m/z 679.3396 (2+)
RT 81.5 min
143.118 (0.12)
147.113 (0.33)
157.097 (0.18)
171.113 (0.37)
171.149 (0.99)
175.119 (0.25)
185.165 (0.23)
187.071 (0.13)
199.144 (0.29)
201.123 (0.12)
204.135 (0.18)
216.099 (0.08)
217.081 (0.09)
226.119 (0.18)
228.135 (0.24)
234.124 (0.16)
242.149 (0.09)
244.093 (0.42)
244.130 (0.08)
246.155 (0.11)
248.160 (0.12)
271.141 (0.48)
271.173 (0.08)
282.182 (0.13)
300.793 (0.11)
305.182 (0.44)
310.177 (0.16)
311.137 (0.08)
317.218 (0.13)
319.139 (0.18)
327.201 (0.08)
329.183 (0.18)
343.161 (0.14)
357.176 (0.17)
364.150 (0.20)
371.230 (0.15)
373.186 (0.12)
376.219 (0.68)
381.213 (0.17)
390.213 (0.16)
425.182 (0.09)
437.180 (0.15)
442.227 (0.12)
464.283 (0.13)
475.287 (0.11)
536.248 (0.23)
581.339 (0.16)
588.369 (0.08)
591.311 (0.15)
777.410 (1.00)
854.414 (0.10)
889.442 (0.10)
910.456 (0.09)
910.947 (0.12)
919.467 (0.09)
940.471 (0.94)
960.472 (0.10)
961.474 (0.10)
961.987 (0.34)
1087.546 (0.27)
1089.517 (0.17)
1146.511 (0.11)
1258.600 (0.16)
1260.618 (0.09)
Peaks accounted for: 157.097 [b2] | 175.119 [y1] | 271.141 [b3] | 271.173 [y2-NH3] | 319.139 [GNF internal] | 425.182 [NFY internal] | 591.311 [y5] | 777.410 [y7] | 854.414 [b8] | 940.471 [y8] | 1087.546 [y9] | 1258.600 [y11]
Peptide: VGNFYVSSESIR (99%)
Elemental formula: C60H92N16O20; Calculated mass: 1356.6674 Da; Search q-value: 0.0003; Order taken from the database: V6-S7, E9-I11

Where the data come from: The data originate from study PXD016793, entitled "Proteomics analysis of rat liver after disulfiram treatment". organism=Rattus norvegicus. The sample: strain: Sprague-Dawley; material: liver; treatment: none (standard diet alone); dose: 0 mg/kg body weight; medium: standard diet; time: 12 weeks. The proteins had been digested by trypsin. MS/MS on Q Exactive, fragmentation by HCD.